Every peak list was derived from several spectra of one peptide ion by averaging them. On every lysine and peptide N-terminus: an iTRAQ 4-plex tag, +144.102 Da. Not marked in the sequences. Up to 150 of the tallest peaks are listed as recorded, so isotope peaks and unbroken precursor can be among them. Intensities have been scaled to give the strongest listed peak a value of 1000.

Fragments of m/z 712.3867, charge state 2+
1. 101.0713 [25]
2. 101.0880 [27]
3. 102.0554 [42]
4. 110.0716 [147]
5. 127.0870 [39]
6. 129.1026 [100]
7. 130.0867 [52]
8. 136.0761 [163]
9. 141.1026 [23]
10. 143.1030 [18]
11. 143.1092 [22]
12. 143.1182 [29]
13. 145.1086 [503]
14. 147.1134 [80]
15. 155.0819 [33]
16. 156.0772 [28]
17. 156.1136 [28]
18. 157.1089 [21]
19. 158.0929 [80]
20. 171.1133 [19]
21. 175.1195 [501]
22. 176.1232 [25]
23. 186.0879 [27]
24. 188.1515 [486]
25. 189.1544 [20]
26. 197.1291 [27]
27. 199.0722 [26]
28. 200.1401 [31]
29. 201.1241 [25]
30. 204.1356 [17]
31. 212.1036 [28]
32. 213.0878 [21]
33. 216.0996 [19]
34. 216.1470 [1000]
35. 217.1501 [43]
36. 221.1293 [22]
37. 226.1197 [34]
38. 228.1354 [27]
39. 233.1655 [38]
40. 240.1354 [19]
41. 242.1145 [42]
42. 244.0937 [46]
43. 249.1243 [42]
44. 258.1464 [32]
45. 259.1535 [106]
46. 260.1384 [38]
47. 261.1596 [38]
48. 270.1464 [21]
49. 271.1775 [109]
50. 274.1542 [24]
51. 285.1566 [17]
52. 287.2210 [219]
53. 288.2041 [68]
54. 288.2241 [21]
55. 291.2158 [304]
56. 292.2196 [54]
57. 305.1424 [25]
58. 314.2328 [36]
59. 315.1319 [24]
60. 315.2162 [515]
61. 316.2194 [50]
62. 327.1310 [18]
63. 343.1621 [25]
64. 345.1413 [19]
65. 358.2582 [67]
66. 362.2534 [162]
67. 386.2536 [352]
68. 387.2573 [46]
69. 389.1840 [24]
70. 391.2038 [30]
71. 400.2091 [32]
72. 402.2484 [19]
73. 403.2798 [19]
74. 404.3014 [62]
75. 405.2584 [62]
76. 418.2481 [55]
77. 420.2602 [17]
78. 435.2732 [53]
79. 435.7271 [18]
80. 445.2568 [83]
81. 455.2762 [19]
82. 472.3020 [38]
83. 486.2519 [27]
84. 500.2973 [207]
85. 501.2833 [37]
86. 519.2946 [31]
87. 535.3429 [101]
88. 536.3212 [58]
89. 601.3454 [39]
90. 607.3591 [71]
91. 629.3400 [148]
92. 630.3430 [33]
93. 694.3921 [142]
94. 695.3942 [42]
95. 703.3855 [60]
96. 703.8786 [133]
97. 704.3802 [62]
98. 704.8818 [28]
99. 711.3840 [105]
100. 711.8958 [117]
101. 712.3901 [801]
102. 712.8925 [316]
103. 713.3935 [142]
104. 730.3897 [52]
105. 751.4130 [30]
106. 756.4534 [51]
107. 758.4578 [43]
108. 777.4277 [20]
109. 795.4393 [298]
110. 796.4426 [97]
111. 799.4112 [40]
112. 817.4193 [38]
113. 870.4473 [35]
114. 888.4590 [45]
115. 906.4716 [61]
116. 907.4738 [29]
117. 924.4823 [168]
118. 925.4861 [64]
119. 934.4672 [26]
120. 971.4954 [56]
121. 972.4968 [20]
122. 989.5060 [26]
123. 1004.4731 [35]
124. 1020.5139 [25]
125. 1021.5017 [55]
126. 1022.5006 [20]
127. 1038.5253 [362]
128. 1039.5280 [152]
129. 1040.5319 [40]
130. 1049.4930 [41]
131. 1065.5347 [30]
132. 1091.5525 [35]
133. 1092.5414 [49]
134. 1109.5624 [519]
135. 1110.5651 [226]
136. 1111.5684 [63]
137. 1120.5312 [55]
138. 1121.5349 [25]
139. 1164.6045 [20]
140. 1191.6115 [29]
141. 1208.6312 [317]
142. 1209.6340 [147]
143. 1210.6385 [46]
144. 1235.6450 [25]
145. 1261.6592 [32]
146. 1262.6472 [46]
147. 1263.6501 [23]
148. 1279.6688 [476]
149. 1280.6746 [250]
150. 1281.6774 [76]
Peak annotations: 175.12 = y1 +R; 288.20 = y2 +L; 435.27 = y3 +F; 536.32 = y4 +T; 607.36 = y5 +A; 694.39 = y6 +S; 795.44 = y7 +T; 924.48 = y8 +E; 1038.53 = y9 +N; 1109.56 = y10 +A; 1208.63 = y11 +V; 216.15 = b1 +A; 315.22 = b2 +V; 386.25 = b3 +A; 500.30 = b4 +N; 629.34 = b5 +E; 730.39 = b6 +T; 817.42 = b7 +S; 888.46 = b8 +A; 989.51 = b9 +T; 157.11 = y1-H2O; 158.09 = y1-NH3; 271.18 = y2-NH3; 418.25 = y3-NH3; 519.29 = y4-NH3; 777.43 = y7-H2O; 906.47 = y8-H2O; 1020.51 = y9-H2O; 1021.50 = y9-NH3; 1091.55 = y10-H2O; 1092.54 = y10-NH3; 1191.61 = y11-NH3; 799.41 = b7-H2O; 870.45 = b8-H2O; 971.50 = b9-H2O; 188.15 = a1; 287.22 = a2; 358.26 = a3; 472.30 = a4; 601.35 = a5; 703.39 = prec-H2O^2; 703.88 = prec-NH3^2; 712.39 = prec^2; 143.12 = int. VA-CO; 171.11 = int. VA; 186.09 = int. AN; 216.10 = int. NE-CO; 221.13 = int. TF-CO; 233.17 = int. FL-CO; 244.09 = int. NE; 249.12 = int. TF; 261.16 = int. FL; 285.16 = int. VAN; 315.13 = int. ANE; 327.13 = int. NET-H2O; 345.14 = int. NET; 102.06 = imm(E); 145.11 = cleaved tag; 176.12 = y1 M+1; 189.15 = a1 M+1; 217.15 = b1 M+1; 288.22 = a2 M+1; 316.22 = b2 M+1; 387.26 = b3 M+1; 630.34 = b5 M+1; 695.39 = y6 M+1; 704.38 = prec-NH3^2 M+1; 704.88 = prec-NH3^2 M+2; 712.89 = prec^2 M+1; 713.39 = prec^2 M+2; 796.44 = y7 M+1; 907.47 = y8-H2O M+1; 925.49 = y8 M+1; 972.50 = b9-H2O M+1; 1022.50 = y9-NH3 M+1; 1039.53 = y9 M+1; 1040.53 = y9 M+2; 1110.57 = y10 M+1; 1111.57 = y10 M+2; 1209.63 = y11 M+1; 1210.64 = y11 M+2
Suggested sequence: AVANETSATFLR
ID confidence: almost certain
Other candidates: -
Formula: C59[13C]3H102N17[15N]O20 | Intensity explained: 72% | Stretches of unproven order: none

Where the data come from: This sample is of Plasmodium falciparum origin. These are HCD spectra.